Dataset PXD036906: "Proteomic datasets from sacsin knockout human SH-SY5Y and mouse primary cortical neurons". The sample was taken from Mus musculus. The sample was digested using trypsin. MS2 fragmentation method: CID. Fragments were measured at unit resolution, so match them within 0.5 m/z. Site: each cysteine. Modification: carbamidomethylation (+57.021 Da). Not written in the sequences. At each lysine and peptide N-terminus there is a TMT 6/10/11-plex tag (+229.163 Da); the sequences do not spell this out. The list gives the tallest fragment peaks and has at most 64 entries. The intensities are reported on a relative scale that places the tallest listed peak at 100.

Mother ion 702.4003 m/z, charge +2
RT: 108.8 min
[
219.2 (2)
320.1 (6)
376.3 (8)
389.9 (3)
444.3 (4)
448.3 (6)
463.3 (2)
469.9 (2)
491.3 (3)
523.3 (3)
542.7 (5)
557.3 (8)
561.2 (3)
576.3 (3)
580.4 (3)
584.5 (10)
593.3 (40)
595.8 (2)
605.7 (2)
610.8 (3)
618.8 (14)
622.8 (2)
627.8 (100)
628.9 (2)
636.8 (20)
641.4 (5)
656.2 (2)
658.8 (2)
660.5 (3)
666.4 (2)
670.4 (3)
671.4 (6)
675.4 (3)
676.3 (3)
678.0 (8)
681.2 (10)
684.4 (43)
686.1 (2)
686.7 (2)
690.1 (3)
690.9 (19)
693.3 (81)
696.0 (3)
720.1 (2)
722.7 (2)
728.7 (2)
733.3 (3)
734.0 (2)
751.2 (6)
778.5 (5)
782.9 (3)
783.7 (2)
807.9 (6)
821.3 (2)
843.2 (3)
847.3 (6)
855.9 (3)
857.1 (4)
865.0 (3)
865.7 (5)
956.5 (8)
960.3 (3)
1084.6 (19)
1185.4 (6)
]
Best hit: TLLNGDLQTSI
P(correct): 0.99
Elemental formula: C58[13C]4H107N14[15N]O21
Theoretical neutral mass: 1402.7870 Da
Explained intensity: 28%
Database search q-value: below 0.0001
Organism: Mus musculus
Order not shown by the fragments: T1-L2, T9-I11
What each peak is:
320.1: y3
444.3: b2
448.3: y4
557.3: b3
561.2: y5
671.4: b4
676.3: y6
693.3: p-H2O++
733.3: y7
847.3: y8
956.5: b7
1084.6: b8